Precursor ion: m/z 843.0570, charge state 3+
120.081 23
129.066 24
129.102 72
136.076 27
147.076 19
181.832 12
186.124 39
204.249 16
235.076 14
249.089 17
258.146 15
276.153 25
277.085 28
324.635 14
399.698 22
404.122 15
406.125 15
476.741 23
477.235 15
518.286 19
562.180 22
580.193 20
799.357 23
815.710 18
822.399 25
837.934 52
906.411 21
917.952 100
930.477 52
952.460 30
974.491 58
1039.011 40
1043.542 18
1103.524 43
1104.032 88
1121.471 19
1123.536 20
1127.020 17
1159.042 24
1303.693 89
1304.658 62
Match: SSM[Oxidation]EEIC[Carbamidomethyl]GGEKPYLSPDILEEK (0.90)
Molecular formula: C107H171N25O41S2 | Calculated monoisotopic mass: 2526.1506 Da | Explained intensity: 67% | Bond coverage: 10 of 21 | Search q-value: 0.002 | Order taken from the database: S1-M3, G8-K11, P12-Y13, S15-I18, L19-E20, E21-K22
What each peak is: y2 = 276.153, y4 = 518.286, y8 = 930.477, y9 = 1043.542, y11 = 1303.693, y15 2+ = 837.934, y16 2+ = 917.952, y17 2+ = 974.491, y18 2+ = 1039.011, y19 2+ = 1103.524, b5 = 580.193, b14 2+ = 799.357, y1-H2O = 129.102, y2-H2O = 258.146, b5-H2O = 562.180, a2 = 147.076, int(SM[Oxidation]) = 235.076, int(M[Oxidation]E-CO) = 249.089, int(M[Oxidation]E) = 277.085, int(C[Carbamidomethyl]GGE) = 404.122, int(M[Oxidation]EE) = 406.125, Imm-Y = 136.076, y19 2+ M+1 = 1104.032

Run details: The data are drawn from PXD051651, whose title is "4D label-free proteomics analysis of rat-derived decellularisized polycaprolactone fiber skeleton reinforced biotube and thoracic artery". The sample was sourced from Rattus norvegicus. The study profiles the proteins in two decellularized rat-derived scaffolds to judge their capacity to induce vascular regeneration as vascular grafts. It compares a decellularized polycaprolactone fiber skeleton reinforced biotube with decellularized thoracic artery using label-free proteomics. Recorded for this sample: material: decellularized polycaprolactone fiber reinforced biotube. The proteins were cleaved with trypsin. Setup: Orbitrap Fusion, HCD.